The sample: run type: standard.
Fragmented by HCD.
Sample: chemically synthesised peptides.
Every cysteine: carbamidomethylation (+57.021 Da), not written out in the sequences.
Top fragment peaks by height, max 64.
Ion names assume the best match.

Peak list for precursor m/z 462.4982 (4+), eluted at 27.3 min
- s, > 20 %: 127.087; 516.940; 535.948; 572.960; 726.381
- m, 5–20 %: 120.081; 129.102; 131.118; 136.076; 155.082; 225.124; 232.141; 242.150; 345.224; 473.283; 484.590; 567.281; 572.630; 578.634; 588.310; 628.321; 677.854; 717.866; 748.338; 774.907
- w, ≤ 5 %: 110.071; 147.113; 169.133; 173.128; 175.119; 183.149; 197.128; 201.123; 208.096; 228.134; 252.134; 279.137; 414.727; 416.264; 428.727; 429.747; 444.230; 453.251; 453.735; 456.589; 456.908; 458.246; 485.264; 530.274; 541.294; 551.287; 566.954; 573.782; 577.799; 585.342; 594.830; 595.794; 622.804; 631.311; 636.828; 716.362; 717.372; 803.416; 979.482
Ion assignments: 175.119 = y1 +R, 232.141 = y2 +G, 345.224 = y3 +I, 416.264 = y4 +A, 473.283 = y5 +G, 588.310 = y6 +D, 748.338 = y7 +C, 577.799 = y10++ +RHL, 628.321 = y11++ +T, 677.854 = y12++ +V, 726.381 = y13++ +P, 484.590 = y13+++, 774.907 = y14++ +P, 516.940 = y14+++, 803.416 = y15++ +G, 535.948 = y15+++, 578.634 = y16+++ +Q, 242.150 = b2 +LQ, 716.362 = b13++, 717.372 = y13-H2O++, 717.866 = y13-NH3++, 225.124 = b2-NH3, 485.264 = b9-NH3++, 458.246 = parent-NH3++++, 127.087 = int GP-CO, 155.082 = int GP, 169.133 = int PV-CO, 173.128 = int VT-CO, 197.128 = int PV, 201.123 = int VT, 252.134 = int GPP, 567.281 = int RHLC, 110.071 = immonium H
Ranking:
  LQGPPVTRHLCDGAIGR (confidence 99%)
Formula: C78H131N27O23S; Theoretical neutral mass: 1845.9632 Da; Precursor mass error: +0.3 ppm; Explained intensity: 65%; Neutral mass: 1845.964 Da